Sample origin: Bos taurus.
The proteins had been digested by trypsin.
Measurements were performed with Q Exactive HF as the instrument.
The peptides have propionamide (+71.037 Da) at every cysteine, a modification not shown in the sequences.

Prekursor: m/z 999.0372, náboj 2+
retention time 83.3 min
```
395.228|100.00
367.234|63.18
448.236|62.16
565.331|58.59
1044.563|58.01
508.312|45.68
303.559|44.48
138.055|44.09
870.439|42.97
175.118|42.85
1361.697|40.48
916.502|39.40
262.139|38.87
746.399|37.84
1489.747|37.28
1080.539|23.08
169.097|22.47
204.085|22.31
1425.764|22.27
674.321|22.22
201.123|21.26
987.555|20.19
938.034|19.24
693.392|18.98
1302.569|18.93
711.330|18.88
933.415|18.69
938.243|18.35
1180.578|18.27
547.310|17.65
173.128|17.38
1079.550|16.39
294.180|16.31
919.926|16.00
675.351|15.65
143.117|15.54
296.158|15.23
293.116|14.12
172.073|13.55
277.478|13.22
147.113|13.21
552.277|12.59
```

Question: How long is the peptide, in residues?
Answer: Length: 21 residues.

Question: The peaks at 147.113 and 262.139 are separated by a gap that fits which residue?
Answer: The spacing of 115.026 matches aspartate (D), whose residue mass is 115.027.

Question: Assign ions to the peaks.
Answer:
y1: 147.11
y2: 262.14
b3: 296.16
a4: 367.23
b4: 395.23
y4: 448.24
b5: 508.31
y5: 547.31
b6: 565.33
b8: 693.39
y7: 746.40
y9: 916.50
y10: 987.56
y11: 1044.56
y14: 1361.70
y16-CH4SO: 1425.76
y16: 1489.75

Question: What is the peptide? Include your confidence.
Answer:
1. [Gln->pyro-Glu]-QLAVLGAGLM[Oxidation]GAGIAQVSVDK, 99%

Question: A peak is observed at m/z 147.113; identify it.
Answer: m/z 147.113 is due to y1, that is, the last residue (K), charge 1+.

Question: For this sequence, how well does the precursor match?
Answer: We calculate m/z 999.0404, so the error is -3.2 ppm.